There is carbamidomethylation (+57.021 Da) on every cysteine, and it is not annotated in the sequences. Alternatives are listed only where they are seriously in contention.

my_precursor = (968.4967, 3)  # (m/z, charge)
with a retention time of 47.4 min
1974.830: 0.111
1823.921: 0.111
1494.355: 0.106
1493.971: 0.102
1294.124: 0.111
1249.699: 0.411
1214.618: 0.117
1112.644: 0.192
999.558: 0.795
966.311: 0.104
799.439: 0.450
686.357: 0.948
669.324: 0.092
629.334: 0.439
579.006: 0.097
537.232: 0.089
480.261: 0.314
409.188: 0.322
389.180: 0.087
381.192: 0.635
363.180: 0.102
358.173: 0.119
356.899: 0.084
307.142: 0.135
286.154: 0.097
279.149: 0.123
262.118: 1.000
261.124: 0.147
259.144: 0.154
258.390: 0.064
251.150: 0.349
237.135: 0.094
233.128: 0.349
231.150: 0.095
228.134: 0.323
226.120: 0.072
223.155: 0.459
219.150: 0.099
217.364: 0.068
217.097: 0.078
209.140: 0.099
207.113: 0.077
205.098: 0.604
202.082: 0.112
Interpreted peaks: y6 = 629.334; y7 +G = 686.357; y8 +L = 799.439; y10 +SI = 999.558; y11 +I = 1112.644; y12 +H = 1249.699; b2 +GF = 205.098; b3 +G = 262.118; b4 +F = 409.188; y7-17 = 669.324; a4 = 381.192; int(SN) = 202.082; int(VH-28) = 209.140; int(HI-28) = 223.155; int(VQ) = 228.134; int(VH) = 237.135; int(HI) = 251.150; int(DGGK) = 358.173
Possible sequences: {"GFGFVQSNDGGKDVFVHISILGPSGVNR": "fairly confident"}
Chemical formula: C130H199N37O39
Monoisotopic mass: 2902.4726 Da
Precursor mass error: -1.5 ppm
Explained intensity: 71%
Cleavages seen: 9 of 27
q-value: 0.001
Order not fixed by the main ion series: G1-F2, V5-V16, S19-I20, P23-R28

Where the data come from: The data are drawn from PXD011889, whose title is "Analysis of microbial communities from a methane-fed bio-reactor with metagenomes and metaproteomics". Urea lysis with sonication, reduction/alkylation, two-step trypsin digestion, high-pH reverse-phase fractionation pooled into four fractions; nanoLC (EASY-nLC 1000) C18 gradient, NSI, Q Exactive Plus data-dependent MS/MS (top 20). Sample conditions: organism: bioreactor microbial community (Methylocystis, Pseudoxanthomonas, Meiothermus); treatment: methane with selenate as electron acceptor. Proteolysis was carried out with trypsin. Acquisition details: instrument Q Exactive Plus, fragmentation HCD.